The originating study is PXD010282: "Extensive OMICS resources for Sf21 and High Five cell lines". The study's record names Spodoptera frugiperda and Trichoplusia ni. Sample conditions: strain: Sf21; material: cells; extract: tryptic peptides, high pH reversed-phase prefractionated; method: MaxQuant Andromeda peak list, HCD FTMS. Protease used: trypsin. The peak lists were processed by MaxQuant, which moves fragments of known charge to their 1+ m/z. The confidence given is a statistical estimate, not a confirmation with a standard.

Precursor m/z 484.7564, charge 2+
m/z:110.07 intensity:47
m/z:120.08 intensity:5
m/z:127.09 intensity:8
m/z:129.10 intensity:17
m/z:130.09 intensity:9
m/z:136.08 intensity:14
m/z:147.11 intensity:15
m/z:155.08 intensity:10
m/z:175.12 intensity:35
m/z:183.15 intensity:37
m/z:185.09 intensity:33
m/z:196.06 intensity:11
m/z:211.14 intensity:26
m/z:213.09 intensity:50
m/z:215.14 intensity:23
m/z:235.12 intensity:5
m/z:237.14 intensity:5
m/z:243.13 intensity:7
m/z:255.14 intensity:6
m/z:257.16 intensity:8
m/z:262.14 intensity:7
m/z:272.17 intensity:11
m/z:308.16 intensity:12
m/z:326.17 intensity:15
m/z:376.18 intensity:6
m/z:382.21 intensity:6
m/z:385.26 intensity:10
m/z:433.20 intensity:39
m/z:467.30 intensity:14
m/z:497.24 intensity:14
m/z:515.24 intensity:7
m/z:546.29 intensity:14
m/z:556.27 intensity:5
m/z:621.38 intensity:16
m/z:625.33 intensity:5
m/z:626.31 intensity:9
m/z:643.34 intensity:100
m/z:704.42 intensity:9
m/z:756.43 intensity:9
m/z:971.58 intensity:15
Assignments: y_6 = 643.34, b_2 = 213.09, y_4 = 433.20, int PL-CO = 183.15, a_2 = 185.09, int PL = 211.14, y_1-H2O = 129.10, y_1 = 147.11, b_3 = 326.17, int PIGND = 497.24, y_5 = 546.29, b_3-H2O = 308.16, y_6-NH3 = 626.31, y_7 = 756.43, y_1-NH3 = 130.09, y_2 = 262.14, y_3 = 376.18, int PIGN = 382.21, y_6-H2O = 625.33
Leading candidate: DPLPIGNDK, probability 0.99
Explained intensity: 61% | Bonds covered: 7 of 8